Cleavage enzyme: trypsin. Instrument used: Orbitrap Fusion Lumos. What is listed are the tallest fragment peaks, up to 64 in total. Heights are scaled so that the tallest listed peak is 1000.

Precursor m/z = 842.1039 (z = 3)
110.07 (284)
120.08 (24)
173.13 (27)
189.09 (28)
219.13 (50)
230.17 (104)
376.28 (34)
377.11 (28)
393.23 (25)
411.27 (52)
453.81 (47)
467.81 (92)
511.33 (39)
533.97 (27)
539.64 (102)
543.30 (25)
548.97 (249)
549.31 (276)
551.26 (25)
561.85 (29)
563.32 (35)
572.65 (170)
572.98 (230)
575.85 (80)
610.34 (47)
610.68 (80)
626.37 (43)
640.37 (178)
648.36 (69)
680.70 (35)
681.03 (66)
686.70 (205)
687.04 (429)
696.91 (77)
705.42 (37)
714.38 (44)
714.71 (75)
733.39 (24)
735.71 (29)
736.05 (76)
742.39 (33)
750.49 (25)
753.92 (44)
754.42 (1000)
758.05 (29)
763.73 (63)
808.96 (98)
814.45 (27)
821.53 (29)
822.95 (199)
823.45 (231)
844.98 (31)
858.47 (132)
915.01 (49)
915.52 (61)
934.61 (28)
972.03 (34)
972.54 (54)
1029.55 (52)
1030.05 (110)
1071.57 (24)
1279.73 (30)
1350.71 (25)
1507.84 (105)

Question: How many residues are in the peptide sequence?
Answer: Residues: 18.

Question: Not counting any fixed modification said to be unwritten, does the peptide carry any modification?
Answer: Yes, it has a TMT 6/10/11-plex tag on the N-terminus, a TMT 6/10/11-plex tag on K2 and oxidation on M15.

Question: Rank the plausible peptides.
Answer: [TMT6plex]-YK[TMT6plex]AISEELDHALNDM[Oxidation]TSI, secure

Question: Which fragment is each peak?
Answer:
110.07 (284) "imm. H"
120.08 (24) "unknown"
173.13 (27) "unknown"
189.09 (28) "internal-TS"
219.13 (50) "y2"
230.17 (104) "cleaved tag"
376.28 (34) "unknown"
377.11 (28) "internal-NDM[Oxidation]"
393.23 (25) "b1"
411.27 (52) "b3(2+)"
453.81 (47) "unknown"
467.81 (92) "b4(2+)"
511.33 (39) "b5(2+)"
533.97 (27) "unknown"
539.64 (102) "unknown"
543.30 (25) "unknown"
548.97 (249) "unknown"
549.31 (276) "unknown"
551.26 (25) "unknown"
561.85 (29) "unknown"
563.32 (35) "unknown"
572.65 (170) "unknown"
572.98 (230) "unknown"
575.85 (80) "b6(2+)"
610.34 (47) "unknown"
610.68 (80) "unknown"
626.37 (43) "unknown"
640.37 (178) "b7(2+)"
648.36 (69) "unknown"
680.70 (35) "unknown"
681.03 (66) "unknown"
686.70 (205) "unknown"
687.04 (429) "unknown"
696.91 (77) "b8(2+)"
705.42 (37) "unknown"
714.38 (44) "unknown"
714.71 (75) "unknown"
733.39 (24) "unknown"
735.71 (29) "unknown"
736.05 (76) "unknown"
742.39 (33) "unknown"
750.49 (25) "b2"
753.92 (44) "unknown"
754.42 (1000) "b9(2+)"
758.05 (29) "unknown"
763.73 (63) "unknown"
808.96 (98) "unknown"
814.45 (27) "unknown"
821.53 (29) "b3"
822.95 (199) "b10(2+)"
823.45 (231) "b10(2+) iso1"
844.98 (31) "unknown"
858.47 (132) "b11(2+)"
915.01 (49) "b12(2+)"
915.52 (61) "b12(2+) iso1"
934.61 (28) "b4"
972.03 (34) "b13(2+)"
972.54 (54) "b13(2+) iso1"
1029.55 (52) "b14(2+)"
1030.05 (110) "b14(2+) iso1"
1071.57 (24) "unknown"
1279.73 (30) "b7"
1350.71 (25) "unknown"
1507.84 (105) "b9"

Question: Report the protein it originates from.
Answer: Tropomyosin alpha-1 chain (Tpm1, P58771), residues 267 to 284.

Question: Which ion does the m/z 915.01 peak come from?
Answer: m/z 915.01 represents b12(2+), namely the first 12 residues (YKAISEELDHAL), charge 2+.